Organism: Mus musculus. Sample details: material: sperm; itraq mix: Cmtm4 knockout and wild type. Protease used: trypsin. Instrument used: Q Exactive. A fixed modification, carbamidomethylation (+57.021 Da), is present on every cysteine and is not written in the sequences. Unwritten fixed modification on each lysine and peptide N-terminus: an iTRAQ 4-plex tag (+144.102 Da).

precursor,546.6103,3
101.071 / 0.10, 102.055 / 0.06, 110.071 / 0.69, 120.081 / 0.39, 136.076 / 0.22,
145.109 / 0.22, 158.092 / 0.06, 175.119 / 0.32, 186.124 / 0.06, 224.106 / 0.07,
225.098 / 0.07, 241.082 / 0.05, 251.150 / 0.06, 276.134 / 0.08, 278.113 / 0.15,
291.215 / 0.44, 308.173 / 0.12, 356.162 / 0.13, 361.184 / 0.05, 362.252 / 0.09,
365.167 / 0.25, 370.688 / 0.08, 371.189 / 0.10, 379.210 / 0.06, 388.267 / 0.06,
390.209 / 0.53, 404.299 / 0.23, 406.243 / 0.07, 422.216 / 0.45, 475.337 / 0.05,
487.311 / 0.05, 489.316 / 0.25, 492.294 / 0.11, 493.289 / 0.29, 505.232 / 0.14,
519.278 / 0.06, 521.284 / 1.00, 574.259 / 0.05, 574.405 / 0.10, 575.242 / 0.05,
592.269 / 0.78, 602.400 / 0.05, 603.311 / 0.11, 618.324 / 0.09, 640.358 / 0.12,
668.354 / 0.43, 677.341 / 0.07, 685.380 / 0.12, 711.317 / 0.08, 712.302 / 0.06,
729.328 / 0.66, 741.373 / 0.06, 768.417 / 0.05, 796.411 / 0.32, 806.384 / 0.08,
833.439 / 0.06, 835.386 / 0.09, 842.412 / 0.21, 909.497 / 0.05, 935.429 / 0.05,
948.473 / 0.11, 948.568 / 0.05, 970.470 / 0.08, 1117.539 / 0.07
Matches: {"YNVFQIHSDSQR": "99%"}
PTMs: only the fixed ones; Calculated monoisotopic mass: 1636.8080 Da; Precursor error: +0.7 ppm; Intensity explained: 73%; From protein: SEC24 homolog D, COPII coat complex component (Sec24d, Q6NXL1); Position in protein: 661-672; Taxon: Mus musculus; Observed mass: 1636.809 Da; Residues the ladder does not order: S10-Q11
Identified fragments: b3 521.284, y5 592.269, H immonium 110.071, y6 729.328, y3 390.209, b2 422.216, b4 668.354, F immonium 120.081, b5 796.411, y1 175.119, a3 493.289, y6^2 365.167, whole tag 145.109, Y immonium 136.076, y7 842.412, y4 505.232, y6-H2O^2 356.162, a4 640.358, b1 308.173, Q immonium 101.071, y8 970.470, y6-H2O 711.317, internal-FQ 276.134, y9 1117.539, internal-HS 225.098, y1-NH3 158.092, y6-NH3 712.302, internal-QIH 379.210, internal-IH 251.150, a5 768.417, y5-NH3 575.242, b6 909.497, y5-H2O 574.259